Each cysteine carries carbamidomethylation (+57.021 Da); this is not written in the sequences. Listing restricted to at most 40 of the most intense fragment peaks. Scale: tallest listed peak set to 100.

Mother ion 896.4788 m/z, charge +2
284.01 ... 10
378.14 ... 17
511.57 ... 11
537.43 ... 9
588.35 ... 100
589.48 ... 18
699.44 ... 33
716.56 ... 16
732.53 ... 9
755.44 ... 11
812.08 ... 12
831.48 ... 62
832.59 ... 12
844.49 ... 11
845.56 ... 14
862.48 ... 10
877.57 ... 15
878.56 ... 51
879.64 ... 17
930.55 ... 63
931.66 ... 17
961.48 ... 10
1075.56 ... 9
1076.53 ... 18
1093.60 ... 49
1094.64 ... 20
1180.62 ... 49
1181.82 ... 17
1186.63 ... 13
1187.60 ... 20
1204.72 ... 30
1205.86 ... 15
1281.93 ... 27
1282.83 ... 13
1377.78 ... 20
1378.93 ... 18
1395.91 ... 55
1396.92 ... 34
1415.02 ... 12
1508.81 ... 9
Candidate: VALINTSYVDQPLGSSK
Confidence: 99%
Mods: none | Molecular formula: C79H130N20O27 | Calculated mass: 1790.9414 Da | Error: +0.9 ppm | Share of listed intensity explained: 81% | Backbone bonds with an ion: 10 of 16 | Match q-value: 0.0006 | Taxon: Myxococcus xanthus | Precursor neutral mass: 1790.943 Da | Order not fixed by the main ion series: V1-L3, P12-L13, G14-K17
Explained peaks: 588.35: y6 | 930.55: y9 | 831.48: y8 | 1395.91: y13 | 1180.62: y11 | 1093.60: y10 | 1396.92: y13 isotope | 699.44: b7 | 1204.72: b11 | 1187.60: b11-NH3 | 1094.64: y10 isotope | 1377.78: y13-H2O | 1378.93: y13-H2O isotope | 589.48: y6 isotope | 1076.53: b10 or y10-NH3 | 1181.82: y11 isotope | 931.66: y9 isotope | 378.14: y4 | 716.56: y7 | 1205.86: b11 isotope | 845.56: b8-NH3 | 1186.63: b11-H2O | 832.59: y8 isotope | 844.49: b8-H2O | 511.57: b5 | 862.48: b8 | 961.48: b9 | 1075.56: y10-H2O | 1508.81: y14

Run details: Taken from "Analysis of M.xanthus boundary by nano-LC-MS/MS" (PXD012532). The sample under study is from Myxococcus xanthus DK 1622. Sample conditions: strain: DK1622; material: colony cells from interaction zone; medium: CTT agar (1.5%); pairing: wild type with wild type (non-boundary); genotype: wild type. Proteins were digested with trypsin. The instrument in this experiment was LTQ Orbitrap Velos; ions were fragmented by CID. Fragment masses are of low resolution, good to about 0.5 m/z.